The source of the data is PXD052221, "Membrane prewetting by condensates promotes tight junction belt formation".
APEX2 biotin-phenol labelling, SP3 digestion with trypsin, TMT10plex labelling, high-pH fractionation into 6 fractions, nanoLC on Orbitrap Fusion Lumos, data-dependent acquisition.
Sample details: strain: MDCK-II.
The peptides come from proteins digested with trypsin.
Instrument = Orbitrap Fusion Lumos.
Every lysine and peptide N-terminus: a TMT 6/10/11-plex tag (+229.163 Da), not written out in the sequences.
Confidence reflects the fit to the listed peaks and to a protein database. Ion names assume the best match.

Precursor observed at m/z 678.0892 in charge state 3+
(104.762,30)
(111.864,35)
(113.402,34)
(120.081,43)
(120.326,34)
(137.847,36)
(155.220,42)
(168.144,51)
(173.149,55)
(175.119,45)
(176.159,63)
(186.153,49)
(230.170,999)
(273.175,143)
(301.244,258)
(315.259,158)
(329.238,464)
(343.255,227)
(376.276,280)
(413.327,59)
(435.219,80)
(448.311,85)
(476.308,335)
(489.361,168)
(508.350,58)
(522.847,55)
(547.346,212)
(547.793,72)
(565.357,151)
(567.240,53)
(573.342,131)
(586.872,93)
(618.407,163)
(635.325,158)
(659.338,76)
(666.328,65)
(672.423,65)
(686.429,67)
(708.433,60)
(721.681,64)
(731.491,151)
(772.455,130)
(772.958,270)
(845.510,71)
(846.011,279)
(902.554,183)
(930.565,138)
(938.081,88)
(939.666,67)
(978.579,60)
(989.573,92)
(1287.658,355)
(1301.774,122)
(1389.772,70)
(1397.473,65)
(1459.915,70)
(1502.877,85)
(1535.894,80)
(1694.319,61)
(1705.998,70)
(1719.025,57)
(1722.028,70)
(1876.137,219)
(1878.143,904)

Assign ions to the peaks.
376.276: y1, 489.361: y2, 618.407: y3, 731.491: y4, 989.573: y6, 1459.915: y8, 845.510: y10 2+, 343.255: b1, 573.342: b3, 686.429: b4, 586.872: b6 2+, 1301.774: b7, 772.455: b9 2+, 315.259: a1, 230.170: whole tag

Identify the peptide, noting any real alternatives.
ITELKEEIEIK [high]

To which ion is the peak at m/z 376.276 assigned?
m/z 376.276: y1, the last residue (K), charge 1+.

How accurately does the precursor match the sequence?
Expected m/z 678.0885; deviation +1.1 ppm.

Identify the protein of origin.
Prefoldin subunit 4 (A0A8C0U048), residues 33 to 43 (not unique: other genes encoding it, 2).